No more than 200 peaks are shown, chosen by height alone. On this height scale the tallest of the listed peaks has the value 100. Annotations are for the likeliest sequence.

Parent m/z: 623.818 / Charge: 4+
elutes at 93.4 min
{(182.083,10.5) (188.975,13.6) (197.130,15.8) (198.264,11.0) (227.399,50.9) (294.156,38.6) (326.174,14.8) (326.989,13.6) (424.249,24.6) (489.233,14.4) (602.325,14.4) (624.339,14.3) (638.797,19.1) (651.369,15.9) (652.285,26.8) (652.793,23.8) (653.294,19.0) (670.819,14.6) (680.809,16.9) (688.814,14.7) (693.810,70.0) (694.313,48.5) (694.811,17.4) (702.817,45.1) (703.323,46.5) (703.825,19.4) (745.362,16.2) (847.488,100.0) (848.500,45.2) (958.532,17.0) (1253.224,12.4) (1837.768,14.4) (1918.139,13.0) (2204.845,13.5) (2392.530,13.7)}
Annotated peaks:
- y5, 651.369
- y7, 847.488
- y7++, 424.249
- b3, 294.156
- b11++, 652.285
- b12++, 702.817
- y8-NH3, 958.532
- b12-H2O++, 693.810
- int PVEY, 489.233
- b11++ isotope, 652.793
- b11++ 2nd isotope, 653.294
- b12-H2O++ isotope, 694.313
- b12-H2O++ 2nd isotope, 694.811
- b12++ isotope, 703.323
- b12++ 2nd isotope, 703.825
ID: VGHIGM(+15.99)YRDEETLQPVEYLVK (probable)
Modified residues: oxidation on M6
Share of listed intensity explained: 60%
From protein: Uracil phosphoribosyltransferase (upp, Q97RQ3)
Observed mass: 2491.243 Da
Order taken from the database: V1-H3, I4-E11, L13-Q14, P15-V16, E17-K21

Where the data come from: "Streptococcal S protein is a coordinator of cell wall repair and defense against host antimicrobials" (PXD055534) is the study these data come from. Origin (species): Streptococcus pneumoniae D39. Experimental condition: strain: D39; material: cell lysate; medium: C+Y medium; time: exponential phase (OD600 0.2); extract: GFP-Trap pull-down. Proteins were digested with trypsin. Mass spectrometer: Orbitrap Exploris 480.